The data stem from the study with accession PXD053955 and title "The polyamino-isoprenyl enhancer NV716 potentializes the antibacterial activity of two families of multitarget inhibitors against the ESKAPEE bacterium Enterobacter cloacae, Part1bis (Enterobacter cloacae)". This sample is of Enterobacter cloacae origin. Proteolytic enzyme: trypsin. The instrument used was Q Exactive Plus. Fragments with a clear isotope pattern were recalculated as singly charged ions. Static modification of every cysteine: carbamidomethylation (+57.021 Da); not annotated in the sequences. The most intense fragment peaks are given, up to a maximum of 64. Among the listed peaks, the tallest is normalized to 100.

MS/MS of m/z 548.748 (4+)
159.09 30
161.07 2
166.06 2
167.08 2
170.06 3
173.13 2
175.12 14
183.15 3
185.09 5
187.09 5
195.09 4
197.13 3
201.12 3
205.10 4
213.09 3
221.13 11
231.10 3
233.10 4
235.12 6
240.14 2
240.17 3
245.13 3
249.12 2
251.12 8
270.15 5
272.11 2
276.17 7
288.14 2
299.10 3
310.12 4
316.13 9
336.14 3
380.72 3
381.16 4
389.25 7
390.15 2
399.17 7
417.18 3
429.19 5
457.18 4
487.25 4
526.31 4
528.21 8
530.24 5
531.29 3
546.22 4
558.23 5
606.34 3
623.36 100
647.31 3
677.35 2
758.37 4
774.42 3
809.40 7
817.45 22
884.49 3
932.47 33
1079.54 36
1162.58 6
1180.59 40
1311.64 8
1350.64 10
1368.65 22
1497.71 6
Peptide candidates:
#1 ETWEMFGMTFDGHPHLTR [very strong]
Mods: none
Elemental formula: C98H138N26O28S2
Theoretical neutral mass: 2190.9615 Da
Share of listed intensity explained: 82%
Cleavages seen: 16 of 17
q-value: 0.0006
Observed mass: 2190.963 Da
Residues whose order the peaks leave open: E1-T2
Peak labels:
imm. W 159.09
y1 175.12
int. GH 195.09
int. FG 205.10
b2-H2O 213.09
int. TF-CO 221.13
b2 231.10
int. MT 233.10
int. HP 235.12
int. TF 249.12
y2 276.17
int. TW 288.14
int. DGH 310.12
int. WE 316.13
int. MFG 336.14
y6^2+ 380.72
y3 389.25
b3-H2O 399.17
b3 417.18
int. FDGH 457.18
y4 526.31
b4-H2O 528.21
b4 546.22
y5-NH3 606.34
y5 623.36
y11-H2O^2+ 647.31
y13^2+ 758.37
y7 817.45
y8 932.47
y9 1079.54
y10-H2O 1162.58
y10 1180.59
y11 1311.64
y12-H2O 1350.64
y12 1368.65
y13-H2O 1497.71